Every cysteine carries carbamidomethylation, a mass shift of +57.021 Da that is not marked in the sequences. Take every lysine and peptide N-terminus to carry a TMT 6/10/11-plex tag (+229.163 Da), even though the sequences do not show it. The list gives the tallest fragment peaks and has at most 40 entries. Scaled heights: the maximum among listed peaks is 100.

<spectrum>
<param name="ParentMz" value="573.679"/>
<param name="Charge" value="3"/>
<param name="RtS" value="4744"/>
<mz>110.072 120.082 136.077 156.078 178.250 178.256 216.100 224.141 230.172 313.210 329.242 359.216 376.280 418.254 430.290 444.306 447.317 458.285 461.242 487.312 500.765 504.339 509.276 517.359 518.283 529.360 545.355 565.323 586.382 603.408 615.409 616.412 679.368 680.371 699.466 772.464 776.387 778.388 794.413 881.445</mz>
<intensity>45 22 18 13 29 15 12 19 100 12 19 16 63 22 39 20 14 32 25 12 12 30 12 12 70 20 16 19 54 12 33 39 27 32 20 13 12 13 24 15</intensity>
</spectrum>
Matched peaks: y1 +K (376.28); y2 +Q (504.34); y3 +V (603.41); b1 +V (329.24); b2 +T (430.29); b3 +V (529.36); b4 +G (586.38); b5 +L (699.47); y2-NH3 (487.31); whole tag (230.17)
Proposed sequence: VTVGLSQSDVQK
Probability correct: 0.99
Bond coverage: 8 of 11 | From protein: Efflux transporter, RND family, MFP subunit (Dhaf_3233, B8G1J9) | Organism: Desulfitobacterium hafniense | Measured neutral mass: 1718.015 Da | Order not fixed by the main ion series: S6-D9

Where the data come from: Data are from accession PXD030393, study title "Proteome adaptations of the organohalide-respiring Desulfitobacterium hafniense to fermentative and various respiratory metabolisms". Source species: Desulfitobacterium hafniense DCB-2. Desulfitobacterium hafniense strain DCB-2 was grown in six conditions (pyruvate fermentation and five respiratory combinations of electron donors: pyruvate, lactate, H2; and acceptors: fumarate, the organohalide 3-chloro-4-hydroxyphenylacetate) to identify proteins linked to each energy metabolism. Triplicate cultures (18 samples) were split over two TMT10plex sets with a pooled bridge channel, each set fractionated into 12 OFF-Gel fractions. The sample was digested using trypsin. The instrument was Orbitrap Fusion Lumos, and the fragmentation method was HCD.